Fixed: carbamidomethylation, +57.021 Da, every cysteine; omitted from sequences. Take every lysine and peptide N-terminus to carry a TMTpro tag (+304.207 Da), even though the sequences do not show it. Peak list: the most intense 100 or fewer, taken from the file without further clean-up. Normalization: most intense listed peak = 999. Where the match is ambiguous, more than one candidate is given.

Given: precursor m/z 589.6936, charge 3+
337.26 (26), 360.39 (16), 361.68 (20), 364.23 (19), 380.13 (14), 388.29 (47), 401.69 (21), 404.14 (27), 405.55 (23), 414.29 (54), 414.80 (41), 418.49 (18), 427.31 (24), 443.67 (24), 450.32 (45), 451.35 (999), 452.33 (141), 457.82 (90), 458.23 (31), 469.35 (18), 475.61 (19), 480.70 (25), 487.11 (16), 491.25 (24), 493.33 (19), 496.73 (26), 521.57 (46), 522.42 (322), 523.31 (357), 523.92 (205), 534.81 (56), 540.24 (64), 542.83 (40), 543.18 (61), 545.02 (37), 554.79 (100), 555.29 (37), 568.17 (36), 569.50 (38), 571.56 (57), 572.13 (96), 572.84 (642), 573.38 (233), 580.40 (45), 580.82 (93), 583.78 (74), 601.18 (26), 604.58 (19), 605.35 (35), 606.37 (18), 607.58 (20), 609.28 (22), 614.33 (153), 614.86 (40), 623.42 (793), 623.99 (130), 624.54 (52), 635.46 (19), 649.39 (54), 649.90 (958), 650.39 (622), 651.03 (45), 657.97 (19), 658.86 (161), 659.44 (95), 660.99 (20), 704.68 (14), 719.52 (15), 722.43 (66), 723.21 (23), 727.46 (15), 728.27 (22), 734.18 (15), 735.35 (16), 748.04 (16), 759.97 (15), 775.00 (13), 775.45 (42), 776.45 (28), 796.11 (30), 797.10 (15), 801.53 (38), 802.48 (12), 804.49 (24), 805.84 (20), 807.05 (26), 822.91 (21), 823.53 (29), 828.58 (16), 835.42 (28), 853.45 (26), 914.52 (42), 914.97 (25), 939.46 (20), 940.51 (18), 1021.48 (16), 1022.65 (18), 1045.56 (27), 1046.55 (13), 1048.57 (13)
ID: SNVPVIMVTAK
Confidence: 99%
Could also be: none found
Calculated mass: 1766.0621 Da
Mass error: -1.8 ppm
Explained intensity: 57%
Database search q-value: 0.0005
Labelled peaks:
451.35 → y1
522.42 → y2
623.42 → y3
722.43 → y4
853.45 → y5
427.31 → y5 2+
801.53 → b5
914.52 → b6
457.82 → b6 2+
1045.56 → b7
523.31 → b7 2+
572.84 → b8 2+
658.86 → b10 2+
614.33 → b9-H2O 2+
649.90 → b10-H2O 2+
452.33 → y1 isotope
802.48 → b5 isotope
1046.55 → b7 isotope

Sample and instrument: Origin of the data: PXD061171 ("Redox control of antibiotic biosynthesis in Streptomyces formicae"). Sample source (organism): Streptomyces formicae. Biomass from SFM agar (5 days, cellophane) lysed in SDS, chloroform/methanol precipitation, trypsin digestion in SDC, TMT16plex labelling, pooled, high-pH reversed-phase fractionation, LC-MS/MS on Orbitrap Eclipse. Experimental condition: material: whole-cell biomass; medium: SFM agar; time: 5 days growth. Cleavage enzyme: trypsin. The fragmentation method was CID, and the measurements were made on Orbitrap Eclipse. Fragment tolerance: 0.5 m/z.